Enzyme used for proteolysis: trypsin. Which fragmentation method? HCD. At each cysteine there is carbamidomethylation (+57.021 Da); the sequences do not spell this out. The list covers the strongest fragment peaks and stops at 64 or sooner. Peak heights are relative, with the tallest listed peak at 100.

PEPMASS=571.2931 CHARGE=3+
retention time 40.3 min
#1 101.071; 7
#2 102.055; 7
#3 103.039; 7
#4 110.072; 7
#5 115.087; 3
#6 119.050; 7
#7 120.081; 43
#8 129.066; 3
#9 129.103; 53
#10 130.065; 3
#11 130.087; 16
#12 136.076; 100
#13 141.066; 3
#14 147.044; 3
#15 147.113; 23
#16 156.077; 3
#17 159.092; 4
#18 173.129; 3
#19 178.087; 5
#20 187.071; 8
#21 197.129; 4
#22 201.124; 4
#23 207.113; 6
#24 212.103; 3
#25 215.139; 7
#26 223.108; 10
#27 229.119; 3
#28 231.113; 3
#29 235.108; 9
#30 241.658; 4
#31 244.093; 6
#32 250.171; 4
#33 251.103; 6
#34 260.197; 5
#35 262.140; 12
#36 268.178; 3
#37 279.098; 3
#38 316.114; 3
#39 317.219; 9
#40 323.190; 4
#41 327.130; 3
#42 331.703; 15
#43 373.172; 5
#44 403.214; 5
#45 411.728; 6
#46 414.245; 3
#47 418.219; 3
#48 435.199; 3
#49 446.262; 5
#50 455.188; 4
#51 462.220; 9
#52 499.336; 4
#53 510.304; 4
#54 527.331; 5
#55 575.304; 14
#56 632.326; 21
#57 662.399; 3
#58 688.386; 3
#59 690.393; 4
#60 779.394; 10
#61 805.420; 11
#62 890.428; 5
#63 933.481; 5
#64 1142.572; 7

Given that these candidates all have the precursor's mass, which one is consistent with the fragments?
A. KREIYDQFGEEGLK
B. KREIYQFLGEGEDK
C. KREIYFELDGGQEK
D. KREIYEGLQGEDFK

A. Counting the matched b and y ions gives 13 for A, 5 for B, 4 for C and 4 for D.

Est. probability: 99%
Peak labels: Q immonium 101.07; E immonium 102.06; F immonium 120.08; y_1-H2O 129.10; y_1-NH3 130.09; Y immonium 136.08; y_1 147.11; internal GE 187.07; internal DQ 244.09; internal YD-CO 251.10; y_2 260.20; b_2-NH3 268.18; internal YD 279.10; internal GEE 316.11; y_3 317.22; b_6++ 403.21; b_3 414.25; y_4 446.26; a_4 499.34; b_4-NH3 510.30; b_4 527.33; y_5 575.30; y_6 632.33; a_5 662.40; b_5 690.39; y_7 779.39; b_6 805.42; y_8-NH3 890.43; b_7 933.48